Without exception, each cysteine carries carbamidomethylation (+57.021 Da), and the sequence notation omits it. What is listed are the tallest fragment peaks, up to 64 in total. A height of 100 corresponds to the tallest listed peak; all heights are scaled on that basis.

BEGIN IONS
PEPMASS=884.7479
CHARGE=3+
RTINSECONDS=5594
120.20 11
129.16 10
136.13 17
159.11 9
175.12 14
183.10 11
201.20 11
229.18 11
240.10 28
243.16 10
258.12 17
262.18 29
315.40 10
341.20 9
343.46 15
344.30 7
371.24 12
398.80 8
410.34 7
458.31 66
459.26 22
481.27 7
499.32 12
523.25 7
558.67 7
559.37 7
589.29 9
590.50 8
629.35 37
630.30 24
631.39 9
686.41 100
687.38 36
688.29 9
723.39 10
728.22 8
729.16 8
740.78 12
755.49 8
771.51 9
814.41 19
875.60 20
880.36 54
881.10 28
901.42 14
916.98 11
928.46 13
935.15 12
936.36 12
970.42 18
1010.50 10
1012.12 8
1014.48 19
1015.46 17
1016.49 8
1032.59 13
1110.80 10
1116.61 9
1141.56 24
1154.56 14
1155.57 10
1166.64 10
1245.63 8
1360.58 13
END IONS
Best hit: ASVLQMDSSIFLDDDSNQPMPVSR (almost certain)
Modified residues: none
Precursor error: +0.4 ppm
Share of listed intensity explained: 49%
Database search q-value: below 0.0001
Stretches of unproven order: A1-S2, D7-L12, D14-S16, P21-V22
Matched peaks: 120.20 -> imm F; 159.11 -> b2; 175.12 -> y1; 240.10 -> b3-H2O; 258.12 -> b3; 262.18 -> y2; 371.24 -> b4; 458.31 -> y4; 459.26 -> y4 isotope; 481.27 -> b5-H2O; 499.32 -> b5; 589.29 -> y5; 686.41 -> y6; 687.38 -> y6 isotope; 814.41 -> y7; 901.42 -> b9-H2O; 928.46 -> y8; 1012.12 -> y18++; 1014.48 -> b10-H2O; 1032.59 -> b10 or b19++; 1141.56 -> y20++; 1245.63 -> y11; 1360.58 -> y12

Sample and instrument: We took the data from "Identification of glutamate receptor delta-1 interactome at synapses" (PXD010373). Species: Mus musculus. Recorded for this sample: strain: Swiss; material: brain synaptic membrane fraction; time: postnatal day 15; extract: immunoprecipitation, on-bead tryptic digest. The enzyme used for digestion was trypsin. Instrument: Orbitrap Fusion Lumos; fragmentation: HCD. Fragment tolerance: 0.5 m/z.